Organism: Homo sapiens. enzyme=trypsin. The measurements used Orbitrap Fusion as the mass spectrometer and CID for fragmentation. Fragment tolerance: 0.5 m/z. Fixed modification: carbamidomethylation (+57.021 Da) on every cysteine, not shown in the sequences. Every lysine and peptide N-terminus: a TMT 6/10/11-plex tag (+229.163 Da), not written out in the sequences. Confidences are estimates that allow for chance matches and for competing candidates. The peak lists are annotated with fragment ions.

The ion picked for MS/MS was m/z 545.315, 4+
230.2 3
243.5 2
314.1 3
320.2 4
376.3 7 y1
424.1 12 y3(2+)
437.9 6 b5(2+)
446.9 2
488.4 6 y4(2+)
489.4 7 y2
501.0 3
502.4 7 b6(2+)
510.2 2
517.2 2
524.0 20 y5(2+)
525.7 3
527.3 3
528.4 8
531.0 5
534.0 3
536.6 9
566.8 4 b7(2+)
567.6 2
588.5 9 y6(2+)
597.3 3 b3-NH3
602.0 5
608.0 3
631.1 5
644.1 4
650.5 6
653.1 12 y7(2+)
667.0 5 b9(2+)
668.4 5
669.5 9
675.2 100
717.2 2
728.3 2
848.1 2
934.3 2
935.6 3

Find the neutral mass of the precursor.
Mass (neutral) 2177.231 Da, computed as (m/z − 1.00728) × 4.

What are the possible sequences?
VREMEEEAEKLK - 0.99

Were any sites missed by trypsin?
2 found, after R2 and K10.

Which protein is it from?
Polyadenylate-binding protein 2 (PABPN1, Q86U42), residues 126 to 137; it is shared, with other genes numbering 1.

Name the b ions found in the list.
b5, b6, b7 and b9.

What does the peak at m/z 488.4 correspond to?
The signal at m/z 488.4 is annotated y4(2+): the last 4 residues (EKLK), charge 2+.